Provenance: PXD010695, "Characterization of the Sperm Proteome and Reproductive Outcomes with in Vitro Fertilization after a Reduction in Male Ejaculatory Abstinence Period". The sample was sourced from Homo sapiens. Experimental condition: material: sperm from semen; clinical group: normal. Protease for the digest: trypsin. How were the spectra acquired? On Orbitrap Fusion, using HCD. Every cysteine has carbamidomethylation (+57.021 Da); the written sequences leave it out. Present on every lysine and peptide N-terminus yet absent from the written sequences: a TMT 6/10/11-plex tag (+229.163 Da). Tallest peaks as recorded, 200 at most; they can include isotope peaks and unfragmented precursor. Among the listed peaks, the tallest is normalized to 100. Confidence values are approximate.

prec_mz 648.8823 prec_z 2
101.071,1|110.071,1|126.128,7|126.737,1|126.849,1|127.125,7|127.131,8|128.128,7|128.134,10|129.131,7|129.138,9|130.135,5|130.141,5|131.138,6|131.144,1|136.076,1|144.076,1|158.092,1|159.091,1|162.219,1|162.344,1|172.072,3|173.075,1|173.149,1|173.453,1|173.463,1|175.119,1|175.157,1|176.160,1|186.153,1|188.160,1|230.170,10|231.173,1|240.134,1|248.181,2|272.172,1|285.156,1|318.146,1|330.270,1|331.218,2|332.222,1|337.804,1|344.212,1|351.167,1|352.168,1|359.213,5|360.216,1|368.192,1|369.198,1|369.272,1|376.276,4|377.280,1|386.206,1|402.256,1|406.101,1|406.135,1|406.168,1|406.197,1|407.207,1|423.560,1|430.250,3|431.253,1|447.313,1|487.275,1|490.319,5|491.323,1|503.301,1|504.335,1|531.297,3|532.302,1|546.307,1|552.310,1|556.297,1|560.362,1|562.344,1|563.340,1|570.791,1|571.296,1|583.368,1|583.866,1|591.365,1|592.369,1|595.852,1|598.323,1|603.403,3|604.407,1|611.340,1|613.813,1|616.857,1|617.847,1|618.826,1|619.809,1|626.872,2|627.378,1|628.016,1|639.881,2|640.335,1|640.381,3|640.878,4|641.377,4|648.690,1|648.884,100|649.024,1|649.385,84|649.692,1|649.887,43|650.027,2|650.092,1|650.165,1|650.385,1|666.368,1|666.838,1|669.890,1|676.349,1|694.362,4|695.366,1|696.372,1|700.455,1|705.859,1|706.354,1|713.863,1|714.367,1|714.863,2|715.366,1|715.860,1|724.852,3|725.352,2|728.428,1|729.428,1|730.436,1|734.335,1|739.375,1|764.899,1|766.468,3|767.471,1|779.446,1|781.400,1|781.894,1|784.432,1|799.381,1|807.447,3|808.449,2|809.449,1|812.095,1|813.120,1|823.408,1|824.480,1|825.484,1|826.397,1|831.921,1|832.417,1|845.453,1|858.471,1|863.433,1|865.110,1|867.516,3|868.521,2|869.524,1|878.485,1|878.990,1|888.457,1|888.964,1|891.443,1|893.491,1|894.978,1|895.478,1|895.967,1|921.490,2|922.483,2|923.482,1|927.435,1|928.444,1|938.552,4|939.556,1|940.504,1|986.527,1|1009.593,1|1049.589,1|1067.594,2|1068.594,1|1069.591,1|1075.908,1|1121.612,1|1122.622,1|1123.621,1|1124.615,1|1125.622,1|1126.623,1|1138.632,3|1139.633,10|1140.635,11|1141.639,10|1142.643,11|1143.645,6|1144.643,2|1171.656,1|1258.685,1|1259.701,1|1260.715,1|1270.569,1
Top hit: EATYINK
Reliability: 0.99
Other possibilities: none
Chemical formula: C53[13C]8H99N11[15N]2O17
Calculated mass: 1295.7491 Da
Precursor mass error: +0.7 ppm
Intensity explained: 73%
Bonds covered: 6 of 6
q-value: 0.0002
Source protein: Kinesin-like protein KIF9 (KIF9, Q9HAQ2)
Organism: Homo sapiens
Neutral mass: 1295.750 Da
Assigned peaks: 648.884 (parent++), 649.385 (parent++ M+1), 649.887 (parent++ M+2), 230.170 (cleaved tag), 128.134 (tag reporter), 129.138 (tag reporter), 127.131 (tag reporter), 127.125 (tag reporter), 126.128 (tag reporter), 128.128 (tag reporter), 129.131 (tag reporter), 131.138 (tag reporter), 359.213 (b1), 130.135 (tag reporter), 490.319 (y2), 130.141 (tag reporter), 640.878 (parent-H2O++ M+2), 938.552 (y6), 694.362 (b4), 641.377 (parent-H2O++ M+3), 376.276 (y1), 807.447 (b5), 531.297 (b3), 640.381 (parent-H2O++ M+1), 603.403 (y3), 766.468 (y4), 867.516 (y5), 430.250 (b2), 639.881 (parent-H2O++), 331.218 (a1), 921.490 (b6), 868.521 (y5 M+1), 808.449 (b5 M+1), 695.366 (b4 M+1), 939.556 (y6 M+1), 767.471 (y4 M+1), 402.256 (a2), 676.349 (b4-H2O), 604.407 (y3 M+1), 532.302 (b3 M+1), 666.368 (a4), 809.449 (b5 M+2), 231.173 (cleaved tag M+1), 360.216 (b1 M+1), 779.446 (a5), 332.222 (a1 M+1), 491.323 (y2 M+1), 377.280 (y1 M+1), 431.253 (b2 M+1), 503.301 (a3), 893.491 (a6), 136.076 (imm Y), 869.524 (y5 M+2), 131.144 (tag reporter), 696.372 (b4 M+2)